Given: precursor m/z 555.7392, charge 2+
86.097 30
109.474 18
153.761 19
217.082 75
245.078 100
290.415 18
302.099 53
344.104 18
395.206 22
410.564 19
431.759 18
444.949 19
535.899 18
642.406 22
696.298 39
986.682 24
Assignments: 395.21 is y3 +GYR, 696.30 is y6 +ADD, 245.08 is b2 +DE, 302.10 is b3 +G, 217.08 is a2, 86.10 is Imm-L/I
Proposed peptide: DEGLADDGYR
P(correct): 90%
Could also be: nothing close
Modifications: none | Calculated mass: 1109.4625 Da | Share of listed intensity explained: 62% | Backbone bonds with an ion: 4 of 9 | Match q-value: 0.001 | Residues the ladder does not order: D1-E2, A5-D7, G8-R10

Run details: Digestion protease: trypsin.